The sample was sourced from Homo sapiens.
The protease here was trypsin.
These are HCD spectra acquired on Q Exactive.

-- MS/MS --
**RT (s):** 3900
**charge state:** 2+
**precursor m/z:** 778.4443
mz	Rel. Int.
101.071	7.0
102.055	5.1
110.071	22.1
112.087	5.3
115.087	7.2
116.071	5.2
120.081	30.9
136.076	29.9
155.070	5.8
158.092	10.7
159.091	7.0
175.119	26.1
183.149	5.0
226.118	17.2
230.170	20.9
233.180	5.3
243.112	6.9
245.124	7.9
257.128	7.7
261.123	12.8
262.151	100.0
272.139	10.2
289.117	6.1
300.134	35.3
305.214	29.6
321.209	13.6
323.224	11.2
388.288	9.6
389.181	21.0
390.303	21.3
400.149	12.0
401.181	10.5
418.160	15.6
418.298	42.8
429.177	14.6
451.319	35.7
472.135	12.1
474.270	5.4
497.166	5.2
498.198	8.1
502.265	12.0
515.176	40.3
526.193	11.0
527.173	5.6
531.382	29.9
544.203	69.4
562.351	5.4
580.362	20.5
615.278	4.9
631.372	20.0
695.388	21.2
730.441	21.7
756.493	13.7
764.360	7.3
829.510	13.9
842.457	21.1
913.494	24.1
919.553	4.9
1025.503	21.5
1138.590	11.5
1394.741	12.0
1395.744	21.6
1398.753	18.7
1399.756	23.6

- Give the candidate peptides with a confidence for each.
  1) (tmtpro)-ILPQYIFN(deam)SR | 98%

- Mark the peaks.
  imm Q = 101.071, imm R-NH3 = 112.087, imm F = 120.081, imm Y = 136.076, y1-NH3 = 158.092, y1 = 175.119, y2-NH3 = 245.124, y2 = 262.151, cleaved tag = 305.214, internal PQY = 389.181, a1 = 390.303, b1 = 418.298, internal LPQY = 502.265, b2 = 531.382, b4 = 756.493, internal PQYIFN(deam) = 764.360, b5 = 919.553, y8 = 1025.503, y9 = 1138.590

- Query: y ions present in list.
  y1, y2, y8 and y9.